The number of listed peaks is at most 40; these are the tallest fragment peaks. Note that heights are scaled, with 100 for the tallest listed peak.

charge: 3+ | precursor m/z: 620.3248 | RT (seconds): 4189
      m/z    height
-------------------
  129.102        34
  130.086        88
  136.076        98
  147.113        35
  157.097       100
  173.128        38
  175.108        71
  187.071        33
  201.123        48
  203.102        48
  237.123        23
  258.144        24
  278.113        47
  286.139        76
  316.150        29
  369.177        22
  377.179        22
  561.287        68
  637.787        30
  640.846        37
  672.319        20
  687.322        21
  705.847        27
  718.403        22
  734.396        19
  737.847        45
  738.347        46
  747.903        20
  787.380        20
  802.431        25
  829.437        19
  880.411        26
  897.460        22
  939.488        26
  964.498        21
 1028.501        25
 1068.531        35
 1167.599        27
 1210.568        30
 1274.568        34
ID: TTYNVLVEHLQPSTEK
Assignment confidence: 0.99
Molecular formula: C82H131N21O28; Theoretical neutral mass: 1857.9472 Da; Mass error: +2.9 ppm; Intensity explained: 52%; Backbone bonds with an ion: 8 of 15; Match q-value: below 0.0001; Source protein: Protein purity of essence (LOC113494523, A0A7E5VK81); Protein positions: 1336-1351; Order not fixed by the main ion series: Y3-V5, L10-Q11, P12-E15
Explained peaks:
m/z 147.11: y1
m/z 561.29: y5
m/z 802.43: y7
m/z 939.49: y8
m/z 1068.53: y9
m/z 1167.60: y10
m/z 640.85: y11(2+)
m/z 203.10: b2
m/z 129.10: y1-18
m/z 130.09: y1-17
m/z 258.14: y2-18
m/z 672.32: y6-17
m/z 175.11: a2
m/z 278.11: internal-YN
m/z 286.14: internal-PST
m/z 377.18: internal-YNV
m/z 136.08: immonium Y

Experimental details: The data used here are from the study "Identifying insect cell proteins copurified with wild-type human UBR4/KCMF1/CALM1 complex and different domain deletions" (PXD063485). The sample comes from Trichoplusia ni. The sample: strain: High Five cells; material: purified recombinant human UBR4/KCMF1/CALM1 complex with copurified insect proteins; extract: HisTrap affinity and size-exclusion purification. The protein sample was treated with trypsin for digestion. Recorded with HCD fragmentation (instrument: Orbitrap Exploris 480).